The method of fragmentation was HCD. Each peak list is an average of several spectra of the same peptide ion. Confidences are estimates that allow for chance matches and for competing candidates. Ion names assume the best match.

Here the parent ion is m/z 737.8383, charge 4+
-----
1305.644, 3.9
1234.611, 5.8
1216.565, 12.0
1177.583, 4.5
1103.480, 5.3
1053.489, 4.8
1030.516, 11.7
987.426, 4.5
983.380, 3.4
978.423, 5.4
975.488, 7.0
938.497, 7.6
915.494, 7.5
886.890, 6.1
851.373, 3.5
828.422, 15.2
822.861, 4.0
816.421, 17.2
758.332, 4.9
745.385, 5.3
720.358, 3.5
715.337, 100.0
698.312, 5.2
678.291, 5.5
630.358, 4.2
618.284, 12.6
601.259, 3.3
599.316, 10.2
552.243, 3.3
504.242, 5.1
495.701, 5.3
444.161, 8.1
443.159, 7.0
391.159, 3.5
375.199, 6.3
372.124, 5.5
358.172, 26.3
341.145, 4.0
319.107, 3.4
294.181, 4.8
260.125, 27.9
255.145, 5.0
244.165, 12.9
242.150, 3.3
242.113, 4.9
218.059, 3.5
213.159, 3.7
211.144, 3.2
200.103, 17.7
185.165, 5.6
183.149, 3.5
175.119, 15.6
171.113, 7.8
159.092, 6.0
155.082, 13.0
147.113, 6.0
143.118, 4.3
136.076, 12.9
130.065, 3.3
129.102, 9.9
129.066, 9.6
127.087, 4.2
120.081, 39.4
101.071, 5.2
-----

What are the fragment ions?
{"a2": 101.071, "immonium F": 120.081, "b2": 129.066, "immonium W": 159.092, "y1": 175.119, "internal-LP-CO": 183.149, "b3": 200.103, "internal-LP": 211.144, "internal-GC[+57.0215]": 218.059, "internal-QI": 242.150, "internal-PNE": 341.145, "y6²⁺": 358.172, "y3": 375.199, "y4": 504.242, "y5-NH3": 601.259, "y5": 618.284, "y6-NH3": 698.312, "y6": 715.337, "b15²⁺": 758.332, "y7": 828.422, "b16²⁺": 851.373, "b17²⁺": 886.890, "y8": 975.488, "b19-H2O²⁺": 978.423, "b10": 983.380, "b19²⁺": 987.426}

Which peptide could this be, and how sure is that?
GAAMGC[+57.0215]SNPHPHGQIWANSFLPNEAER
P(correct): 99%

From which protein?
Galactose-1-phosphate uridylyltransferase (galT, P09148), residues 155 to 181.

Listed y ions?
y1, y3, y4, y5, y6, y7 and y8.

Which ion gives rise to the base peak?
The m/z 715.337 peak is y6, meaning the last 6 residues (PNEAER), charge 1+.